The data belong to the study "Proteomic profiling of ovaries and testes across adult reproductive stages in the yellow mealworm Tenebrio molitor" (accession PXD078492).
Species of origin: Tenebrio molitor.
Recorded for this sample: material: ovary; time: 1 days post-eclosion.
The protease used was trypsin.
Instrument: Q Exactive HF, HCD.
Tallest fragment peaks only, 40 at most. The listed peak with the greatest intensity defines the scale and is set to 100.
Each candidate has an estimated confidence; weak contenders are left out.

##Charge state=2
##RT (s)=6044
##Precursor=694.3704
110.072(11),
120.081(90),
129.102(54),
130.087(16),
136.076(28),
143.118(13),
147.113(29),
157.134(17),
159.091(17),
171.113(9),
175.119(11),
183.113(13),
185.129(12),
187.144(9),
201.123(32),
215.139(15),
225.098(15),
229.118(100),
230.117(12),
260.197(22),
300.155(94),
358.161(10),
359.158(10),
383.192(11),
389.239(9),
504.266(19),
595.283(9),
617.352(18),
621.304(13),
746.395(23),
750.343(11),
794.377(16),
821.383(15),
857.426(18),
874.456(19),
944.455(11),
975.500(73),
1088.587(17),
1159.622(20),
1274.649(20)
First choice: IDALTQELDELK
P(correct): 99%
Mods: none
Chemical formula: C60H102N14O23
Calculated mass: 1386.7242 Da
Precursor mass error: +1.5 ppm
Intensity explained: 68%
Backbone bonds with an ion: 11 of 11
Source protein: c-Myc-binding protein (GEV33_006364, A0A8J6LDM2)
Protein's organism: Tenebrio molitor
Measured neutral mass: 1386.726 Da
Residues whose order the peaks leave open: none
Identified fragments: 229.12 b2, 300.16 b3, 975.50 y8, 129.10 y1-H2O, 201.12 a2, 147.11 y1, 746.40 y6, 260.20 y2, 1159.62 y10, 1274.65 y11, 504.27 y4, 874.46 y7, 617.35 y5, 857.43 y7-NH3, 1088.59 y9, 157.13 int. AL-CO, 130.09 y1-NH3, 215.14 int. LT, 185.13 int. AL, 358.16 int. ELD, 359.16 int. TQE, 389.24 y3, 187.14 int. LT-CO